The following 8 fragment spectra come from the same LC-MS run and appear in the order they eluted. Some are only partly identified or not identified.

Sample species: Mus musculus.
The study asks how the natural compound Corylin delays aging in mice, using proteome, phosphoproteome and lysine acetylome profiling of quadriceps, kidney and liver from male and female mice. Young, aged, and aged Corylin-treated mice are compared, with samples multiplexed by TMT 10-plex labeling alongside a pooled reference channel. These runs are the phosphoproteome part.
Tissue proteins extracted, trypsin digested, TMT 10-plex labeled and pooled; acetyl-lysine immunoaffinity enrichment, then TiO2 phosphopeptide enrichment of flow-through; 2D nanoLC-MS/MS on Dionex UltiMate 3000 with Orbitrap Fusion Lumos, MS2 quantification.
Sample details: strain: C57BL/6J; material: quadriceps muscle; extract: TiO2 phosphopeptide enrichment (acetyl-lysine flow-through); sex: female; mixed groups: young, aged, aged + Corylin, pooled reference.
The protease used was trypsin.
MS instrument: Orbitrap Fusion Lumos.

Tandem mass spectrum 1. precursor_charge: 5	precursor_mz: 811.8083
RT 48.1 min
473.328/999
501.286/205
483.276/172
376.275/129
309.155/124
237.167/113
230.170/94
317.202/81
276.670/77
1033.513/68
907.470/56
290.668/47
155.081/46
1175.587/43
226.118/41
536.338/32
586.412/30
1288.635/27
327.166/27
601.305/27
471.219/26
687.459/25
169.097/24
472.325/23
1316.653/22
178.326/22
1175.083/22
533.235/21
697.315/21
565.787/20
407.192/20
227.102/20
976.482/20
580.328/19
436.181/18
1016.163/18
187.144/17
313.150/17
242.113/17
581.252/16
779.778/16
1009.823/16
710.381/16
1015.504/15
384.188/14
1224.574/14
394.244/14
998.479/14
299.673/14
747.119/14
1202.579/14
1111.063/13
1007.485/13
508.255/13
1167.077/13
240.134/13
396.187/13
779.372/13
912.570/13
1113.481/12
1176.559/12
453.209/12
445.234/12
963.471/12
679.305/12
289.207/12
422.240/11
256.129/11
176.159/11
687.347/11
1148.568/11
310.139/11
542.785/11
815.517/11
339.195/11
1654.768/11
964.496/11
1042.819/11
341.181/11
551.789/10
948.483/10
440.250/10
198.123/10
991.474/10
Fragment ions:
376.275 y1
473.328 y2
237.167 y2^2+
586.412 y3
687.459 y4
815.517 y6
912.570 y7
317.202 b1
501.286 b3
907.470 b7
964.496 b8
1033.513 b18^2+
483.276 b3-H2O
580.328 b4-H2O
1113.481 b9-H2O
289.207 a1
155.081 internal-PG
169.097 internal-PA
226.118 internal-PGA
227.102 internal-PE
240.134 internal-PAA
242.113 internal-SPG
256.129 internal-PAS
310.139 internal-PPD
313.150 internal-PASG
327.166 internal-PGAT
341.181 internal-PAAT
384.188 internal-PASGA
407.192 internal-PPPD
440.250 internal-PGATI
471.219 internal-PASGAS
230.170 tag ion
Peptide: (+229.16)-SPSPPPDGS(+79.97)PAATPEIRVNHEPEPASGASPGATIPK(+229.16) picked at isotope +1
Certainty: more likely than not
Alternatives: (+229.16)-SPSPPPDGSPAAT(+79.97)PEIRVN(+0.98)HEPEPASGASPGATIPK(+229.16) [less likely]; (+229.16)-SPSPPPDGSPAATPEIRVNHEPEPASGAS(+79.97)PGATIPK(+229.16) picked at isotope +1 [less likely]

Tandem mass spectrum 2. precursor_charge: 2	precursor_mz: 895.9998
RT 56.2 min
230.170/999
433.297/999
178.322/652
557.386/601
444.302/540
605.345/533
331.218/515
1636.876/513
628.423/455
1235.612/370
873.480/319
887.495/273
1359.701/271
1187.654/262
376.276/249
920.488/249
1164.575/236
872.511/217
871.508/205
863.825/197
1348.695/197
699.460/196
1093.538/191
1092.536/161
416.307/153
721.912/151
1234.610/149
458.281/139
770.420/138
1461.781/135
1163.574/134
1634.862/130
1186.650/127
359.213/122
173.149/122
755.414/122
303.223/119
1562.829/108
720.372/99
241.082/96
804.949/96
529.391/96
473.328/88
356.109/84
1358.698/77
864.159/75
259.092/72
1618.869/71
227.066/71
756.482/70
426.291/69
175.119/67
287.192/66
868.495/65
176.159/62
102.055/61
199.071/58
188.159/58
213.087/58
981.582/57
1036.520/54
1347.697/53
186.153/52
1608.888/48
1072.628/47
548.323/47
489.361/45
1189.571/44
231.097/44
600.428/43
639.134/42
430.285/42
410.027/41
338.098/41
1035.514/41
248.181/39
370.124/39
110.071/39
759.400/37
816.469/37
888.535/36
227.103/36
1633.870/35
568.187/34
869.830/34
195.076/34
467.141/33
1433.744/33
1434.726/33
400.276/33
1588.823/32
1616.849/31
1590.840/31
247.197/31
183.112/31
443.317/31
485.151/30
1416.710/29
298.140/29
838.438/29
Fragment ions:
376.276 y1
433.297 y2
548.323 y3
605.345 y4
720.372 y5
920.488 y6
1035.514 y7
1092.536 y8
1163.574 y9
1234.610 y10
1347.697 y11
331.218 b1
444.302 b2
557.386 b3
628.423 b4
699.460 b5
756.482 b6
871.508 b7
1186.650 b9
1358.698 b11
426.291 b2-H2O
303.223 a1
416.307 a2
529.391 a3
600.428 a4
230.170 tag ion
872.511 b7 isotope
1093.538 y8 isotope
Peptide: (+229.16)-TLLAAGDK(+72.02)DGDGK(+229.16)
Certainty: more likely than not

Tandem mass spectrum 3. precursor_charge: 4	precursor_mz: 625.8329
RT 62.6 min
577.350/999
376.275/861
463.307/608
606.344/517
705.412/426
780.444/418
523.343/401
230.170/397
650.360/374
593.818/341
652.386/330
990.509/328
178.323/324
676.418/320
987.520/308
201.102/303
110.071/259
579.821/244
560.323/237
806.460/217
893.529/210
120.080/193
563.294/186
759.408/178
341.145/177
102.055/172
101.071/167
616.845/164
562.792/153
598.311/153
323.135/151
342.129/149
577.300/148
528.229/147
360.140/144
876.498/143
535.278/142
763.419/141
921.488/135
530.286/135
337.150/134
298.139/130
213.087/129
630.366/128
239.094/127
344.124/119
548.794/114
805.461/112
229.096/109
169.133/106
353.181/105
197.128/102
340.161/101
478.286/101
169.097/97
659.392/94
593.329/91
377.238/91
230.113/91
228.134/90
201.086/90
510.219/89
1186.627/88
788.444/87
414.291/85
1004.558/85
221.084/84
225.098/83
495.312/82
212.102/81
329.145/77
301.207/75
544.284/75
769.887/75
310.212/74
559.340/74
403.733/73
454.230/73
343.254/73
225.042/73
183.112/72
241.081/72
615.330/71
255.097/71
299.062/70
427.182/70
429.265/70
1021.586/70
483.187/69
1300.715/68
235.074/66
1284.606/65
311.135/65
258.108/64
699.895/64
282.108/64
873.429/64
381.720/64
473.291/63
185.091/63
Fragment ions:
376.275 y1
463.307 y2
577.350 y3
676.418 y4
805.461 y5
876.498 y6
1004.558 y7
377.238 b1
478.286 b2
606.344 b3
705.412 b4
806.460 b5
921.488 b6
1284.606 b9
559.340 y3-H2O
560.323 y3-NH3
659.392 y4-NH3
987.520 y7-NH3
788.444 b5-H2O
990.509 b7-H3PO4
1186.627 b9-H3PO4
310.212 internal-PVL
329.145 internal-QAQ(+0.98)
101.071 immonium Q
120.080 immonium F
230.170 tag ion
Peptide: (+229.16)-FTQVTDS(+79.97)PVLVQAQ(+0.98)VNSK(+229.16)
Certainty: highly likely

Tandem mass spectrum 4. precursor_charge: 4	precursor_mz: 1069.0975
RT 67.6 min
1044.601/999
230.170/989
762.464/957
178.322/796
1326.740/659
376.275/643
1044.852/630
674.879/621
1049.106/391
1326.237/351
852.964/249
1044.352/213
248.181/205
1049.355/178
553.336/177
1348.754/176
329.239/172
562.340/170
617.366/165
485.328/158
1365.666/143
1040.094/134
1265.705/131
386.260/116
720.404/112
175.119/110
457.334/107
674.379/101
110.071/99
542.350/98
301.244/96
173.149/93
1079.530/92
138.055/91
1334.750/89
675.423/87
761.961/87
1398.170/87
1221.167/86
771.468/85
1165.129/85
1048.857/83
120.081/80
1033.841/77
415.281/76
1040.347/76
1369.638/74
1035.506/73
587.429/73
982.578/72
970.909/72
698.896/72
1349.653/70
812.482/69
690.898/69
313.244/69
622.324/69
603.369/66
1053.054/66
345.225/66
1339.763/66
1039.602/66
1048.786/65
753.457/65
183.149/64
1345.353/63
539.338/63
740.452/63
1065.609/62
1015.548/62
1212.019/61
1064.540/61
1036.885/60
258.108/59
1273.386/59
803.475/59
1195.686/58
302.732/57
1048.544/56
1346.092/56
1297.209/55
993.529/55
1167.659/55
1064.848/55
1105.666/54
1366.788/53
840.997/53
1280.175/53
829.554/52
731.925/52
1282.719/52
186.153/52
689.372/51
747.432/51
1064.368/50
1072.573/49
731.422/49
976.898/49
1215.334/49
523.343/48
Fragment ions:
376.275 y1
562.340 y3
675.423 y4
812.482 y5
1039.602 y7
1265.705 y9
852.964 y13^2+
1015.548 y16^2+
1072.573 y17^2+
1221.167 y20^2+
1326.237 y22^2+
329.239 b1
386.260 b2
485.328 b3
542.350 b4
740.452 b6
982.578 b8
1065.609 b9-H2O
762.464 b11-H3PO4^2+
301.244 a1
457.334 a3
1044.352 precursor-H3PO4^4+
110.071 immonium H
230.170 tag ion
1044.601 precursor-H3PO4^4+ isotope
1044.852 precursor-H3PO4^4+ 2nd isotope
1326.740 y22^2+ isotope
Peptide: (+229.16)-VGVGPTIETK(+229.16)T(+79.97)PILAINPIDRPGEPENLHIADK(+229.16) picked at isotope +1
Certainty: highly likely

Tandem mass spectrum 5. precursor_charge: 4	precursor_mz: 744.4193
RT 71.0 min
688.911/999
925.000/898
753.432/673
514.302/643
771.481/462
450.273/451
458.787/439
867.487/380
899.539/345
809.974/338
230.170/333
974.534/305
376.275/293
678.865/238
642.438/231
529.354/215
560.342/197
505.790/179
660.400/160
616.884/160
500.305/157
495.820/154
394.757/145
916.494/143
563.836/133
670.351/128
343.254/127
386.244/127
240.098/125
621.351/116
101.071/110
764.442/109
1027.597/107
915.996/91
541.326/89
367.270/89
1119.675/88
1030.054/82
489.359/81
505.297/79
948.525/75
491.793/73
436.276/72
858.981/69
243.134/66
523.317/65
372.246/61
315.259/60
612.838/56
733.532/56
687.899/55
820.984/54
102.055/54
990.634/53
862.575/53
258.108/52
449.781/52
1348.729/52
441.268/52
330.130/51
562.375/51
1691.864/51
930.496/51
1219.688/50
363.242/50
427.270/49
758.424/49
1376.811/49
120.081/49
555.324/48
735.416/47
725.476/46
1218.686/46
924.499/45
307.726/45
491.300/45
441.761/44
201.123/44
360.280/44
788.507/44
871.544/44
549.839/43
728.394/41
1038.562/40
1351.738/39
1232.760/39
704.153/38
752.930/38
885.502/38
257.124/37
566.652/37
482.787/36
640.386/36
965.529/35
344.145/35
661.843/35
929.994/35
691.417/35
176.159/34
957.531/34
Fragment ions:
376.275 y1
733.532 y2
367.270 y2^2+
862.575 y3
990.634 y4
495.820 y4^2+
1119.675 y5
560.342 y5^2+
1232.760 y6
616.884 y6^2+
660.400 y7^2+
1376.811 y8
688.911 y8^2+
753.432 y9^2+
809.974 y10^2+
867.487 y11^2+
925.000 y12^2+
974.534 y13^2+
1038.562 y14^2+
529.354 b2
642.438 b3
771.481 b4
386.244 b4^2+
899.539 b5
450.273 b5^2+
1027.597 b6
514.302 b6^2+
563.836 b7^2+
621.351 b8^2+
678.865 b9^2+
858.981 y11-NH3^2+
915.996 y12-H2O^2+
916.494 y12-NH3^2+
965.529 y13-H2O^2+
1030.054 y14-NH3^2+
441.268 b5-H2O^2+
441.761 b5-NH3^2+
505.297 b6-H2O^2+
505.790 b6-NH3^2+
555.324 b7-NH3^2+
612.838 b8-NH3^2+
670.351 b9-NH3^2+
871.544 a5
201.123 internal-SL
240.098 internal-EQ-H2O
243.134 internal-LE
257.124 internal-QQ
258.108 internal-EQ
330.130 internal-VDD
344.145 internal-DDL
101.071 immonium Q
102.055 immonium E
230.170 tag ion
Peptide: (+229.16)-VK(+72.02)LEQQVDDLEGSLEQEK(+229.16)K(+229.16)
Certainty: more likely than not

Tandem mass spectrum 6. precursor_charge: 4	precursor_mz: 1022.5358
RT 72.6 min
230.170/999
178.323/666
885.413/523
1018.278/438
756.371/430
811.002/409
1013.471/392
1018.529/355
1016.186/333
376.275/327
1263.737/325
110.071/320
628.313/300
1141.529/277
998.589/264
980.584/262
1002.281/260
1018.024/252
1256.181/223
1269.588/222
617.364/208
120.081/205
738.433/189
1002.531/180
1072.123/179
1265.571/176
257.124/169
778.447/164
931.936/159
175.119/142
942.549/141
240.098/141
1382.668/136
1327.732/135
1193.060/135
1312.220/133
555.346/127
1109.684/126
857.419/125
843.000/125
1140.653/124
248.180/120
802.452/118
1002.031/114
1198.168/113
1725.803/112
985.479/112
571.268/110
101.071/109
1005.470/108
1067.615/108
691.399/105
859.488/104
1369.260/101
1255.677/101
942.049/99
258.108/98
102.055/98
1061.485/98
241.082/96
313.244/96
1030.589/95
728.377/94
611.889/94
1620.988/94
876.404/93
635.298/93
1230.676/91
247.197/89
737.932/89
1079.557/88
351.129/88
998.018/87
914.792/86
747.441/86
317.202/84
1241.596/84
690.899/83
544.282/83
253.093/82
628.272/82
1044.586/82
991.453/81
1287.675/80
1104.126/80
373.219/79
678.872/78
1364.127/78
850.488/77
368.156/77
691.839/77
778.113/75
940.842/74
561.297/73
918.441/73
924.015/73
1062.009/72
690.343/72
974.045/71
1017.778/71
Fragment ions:
175.119 y1
373.219 y3
561.297 y5
690.343 y6
876.404 y8
1061.485 y10
1265.571 y12
1241.596 y20^2+
1109.684 b8
555.346 b8^2+
611.889 b9^2+
737.932 b11^2+
802.452 b12^2+
778.113 b16^3+
859.488 b18^3+
940.842 b20^3+
850.488 b13-NH3^2+
1017.778 precursor-NH3^4+
102.055 immonium E
110.071 immonium H
120.081 immonium F
230.170 tag ion
738.433 b11^2+ isotope
778.447 b16^3+ isotope
1018.024 precursor-NH3^4+ isotope
1018.278 precursor-NH3^4+ 2nd isotope
1018.529 precursor-NH3^4+ 3rd isotope
Peptide: (+229.16)-LLRPSLAELHDELEK(+229.16)EPFEDGFANGEESTPTR picked at isotope +2
Certainty: highly likely

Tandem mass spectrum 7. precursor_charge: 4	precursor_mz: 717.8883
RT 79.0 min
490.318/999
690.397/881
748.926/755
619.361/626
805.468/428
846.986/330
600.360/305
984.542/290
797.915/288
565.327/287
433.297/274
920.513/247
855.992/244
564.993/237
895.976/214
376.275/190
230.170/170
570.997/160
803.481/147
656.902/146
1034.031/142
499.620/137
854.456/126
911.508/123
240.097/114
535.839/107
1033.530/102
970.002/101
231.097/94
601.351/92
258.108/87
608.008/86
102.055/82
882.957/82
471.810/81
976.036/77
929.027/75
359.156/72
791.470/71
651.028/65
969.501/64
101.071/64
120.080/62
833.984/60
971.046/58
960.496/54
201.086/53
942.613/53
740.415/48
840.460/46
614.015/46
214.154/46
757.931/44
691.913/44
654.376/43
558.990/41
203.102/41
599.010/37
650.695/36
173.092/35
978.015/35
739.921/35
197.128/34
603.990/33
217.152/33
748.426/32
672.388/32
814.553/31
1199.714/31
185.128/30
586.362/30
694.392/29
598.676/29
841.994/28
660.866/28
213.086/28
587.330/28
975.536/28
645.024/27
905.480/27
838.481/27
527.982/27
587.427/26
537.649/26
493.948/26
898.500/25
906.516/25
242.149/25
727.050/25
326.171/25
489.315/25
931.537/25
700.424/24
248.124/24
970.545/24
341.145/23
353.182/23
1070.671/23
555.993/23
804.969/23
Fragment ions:
376.275 y1
433.297 y2
217.152 y2^2+
490.318 y3
619.361 y4
690.397 y5
803.481 y6
931.537 y7
587.427 b1
814.553 b3
942.613 b4
471.810 b4^2+
1070.671 b5
535.839 b5^2+
1199.714 b6
600.360 b6^2+
656.902 b7^2+
797.915 b9^2+
854.456 b10^2+
969.501 b12^2+
1033.530 b13^2+
601.351 y4-H2O
672.388 y5-H2O
748.926 b9-H3PO4^2+
805.468 b10-H3PO4^2+
855.992 b11-H3PO4^2+
895.976 b11-H2O^2+
920.513 b12-H3PO4^2+
960.496 b12-H2O^2+
984.542 b13-H3PO4^2+
173.092 internal-AE-CO
185.128 internal-IA
201.086 internal-AE
203.102 internal-TE-CO
213.086 internal-TE-H2O
214.154 internal-LQ-CO
231.097 internal-TE
240.097 internal-QE-H2O
242.149 internal-LQ
258.108 internal-QE
341.145 internal-TEQ-H2O
359.156 internal-TEQ
101.071 immonium Q
102.055 immonium E
230.170 tag ion
970.002 b12^2+ isotope
1034.031 b13^2+ isotope
Peptide: (+229.16)-K(+229.16)NLQQEIS(+79.97)DLTEQIAEGGK(+229.16)
Certainty: almost certain

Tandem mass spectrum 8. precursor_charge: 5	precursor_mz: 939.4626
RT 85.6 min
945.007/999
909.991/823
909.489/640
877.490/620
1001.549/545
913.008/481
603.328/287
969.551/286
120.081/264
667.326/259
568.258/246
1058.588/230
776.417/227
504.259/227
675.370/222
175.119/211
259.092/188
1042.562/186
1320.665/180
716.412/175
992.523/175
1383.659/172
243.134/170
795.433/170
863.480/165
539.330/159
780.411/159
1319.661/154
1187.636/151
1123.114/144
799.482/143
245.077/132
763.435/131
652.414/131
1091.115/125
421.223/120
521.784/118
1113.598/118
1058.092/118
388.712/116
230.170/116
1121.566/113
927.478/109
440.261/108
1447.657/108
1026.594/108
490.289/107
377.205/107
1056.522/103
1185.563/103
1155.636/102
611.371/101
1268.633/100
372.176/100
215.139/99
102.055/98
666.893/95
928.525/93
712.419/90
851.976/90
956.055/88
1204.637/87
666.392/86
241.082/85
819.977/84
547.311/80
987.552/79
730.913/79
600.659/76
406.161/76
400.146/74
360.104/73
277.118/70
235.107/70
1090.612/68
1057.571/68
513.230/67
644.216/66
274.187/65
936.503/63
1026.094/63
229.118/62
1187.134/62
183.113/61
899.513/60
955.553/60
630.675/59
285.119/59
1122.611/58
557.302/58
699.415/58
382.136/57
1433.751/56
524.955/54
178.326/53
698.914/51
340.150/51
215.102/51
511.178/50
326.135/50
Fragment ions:
175.119 y1
274.187 y2
568.258 y4
667.326 y5
780.411 y6
927.478 y7
1056.522 y8
1185.563 y9
1447.657 y11
377.205 b1
490.289 b2
547.311 b3
675.370 b4
776.417 b5
666.392 b8^2+
730.913 b9^2+
795.433 b10^2+
851.976 b11^2+
909.489 b12^2+
945.007 b13^2+
1001.549 b14^2+
1058.092 b15^2+
1122.611 b16^2+
1187.134 b17^2+
611.371 b4-CH4SO
712.419 b5-CH4SO
936.503 b13-NH3^2+
1113.598 b16-H2O^2+
360.104 internal-DED
372.176 internal-EEL
406.161 internal-FEE
102.055 immonium E
120.081 immonium F
230.170 tag ion
666.893 b8^2+ isotope
909.991 b12^2+ isotope
1058.588 b15^2+ isotope
1123.114 b16^2+ isotope
1187.636 b17^2+ isotope
Peptide: (+229.16)-M(+15.99)LGQTPTK(+229.16)EELDAIIEEVDEDGSGTIDFEEFLVMM(+31.99)VR
Certainty: about even
Alternatives: (+229.16)-M(+15.99)LGQTPTK(+229.16)EELDAIIEEVDEDGSGTIDFEEFLVM(+31.99)MVR [less likely]